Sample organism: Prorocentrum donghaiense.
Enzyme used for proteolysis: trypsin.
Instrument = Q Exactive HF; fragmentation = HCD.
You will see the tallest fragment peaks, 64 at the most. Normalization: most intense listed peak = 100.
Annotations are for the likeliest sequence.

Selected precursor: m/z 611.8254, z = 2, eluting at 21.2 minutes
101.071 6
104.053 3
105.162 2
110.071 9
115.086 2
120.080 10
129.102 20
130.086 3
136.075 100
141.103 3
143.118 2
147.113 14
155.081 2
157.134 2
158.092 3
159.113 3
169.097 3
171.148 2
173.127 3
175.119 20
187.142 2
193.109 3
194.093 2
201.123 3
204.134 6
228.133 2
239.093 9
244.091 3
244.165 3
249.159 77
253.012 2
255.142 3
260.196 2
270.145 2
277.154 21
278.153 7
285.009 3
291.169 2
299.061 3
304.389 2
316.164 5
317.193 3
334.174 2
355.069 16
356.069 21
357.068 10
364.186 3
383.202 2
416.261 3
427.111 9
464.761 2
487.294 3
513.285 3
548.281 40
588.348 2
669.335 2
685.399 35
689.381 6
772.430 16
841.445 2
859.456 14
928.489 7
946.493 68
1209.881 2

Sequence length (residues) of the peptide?
Residues: 12.

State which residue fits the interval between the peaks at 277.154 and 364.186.
Measured gap 87.032 versus residue mass 87.032: a match to serine (S).

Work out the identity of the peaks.
136.075 = imm. Y; 249.159 = a2; 946.493 = y10; 685.399 = y7; 277.154 = b2; 175.119 = y1; 772.430 = y8; 859.456 = y9; 928.489 = y10-H2O; 364.186 = b3; 158.092 = y1-NH3; 416.261 = y4; 201.123 = internal-LS; 487.294 = y5; 317.193 = y3; 173.127 = internal-LS-CO; 270.145 = internal-PTA; 841.445 = y9-H2O; 588.348 = y6

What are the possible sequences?
1. YLSSSPTAVAAR, firm, 99%

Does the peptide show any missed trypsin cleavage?
No.

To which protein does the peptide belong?
Uncharacterized protein (PCOR1329_LOCUS35838, A0ABN9T6X1, Prorocentrum cordatum), residues 58 to 69.

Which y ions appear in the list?
y1, y3, y4, y5, y6, y7, y8, y9 and y10.

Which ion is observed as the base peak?
You are looking at imm. Y at m/z 136.075, which corresponds to the immonium ion of tyrosine.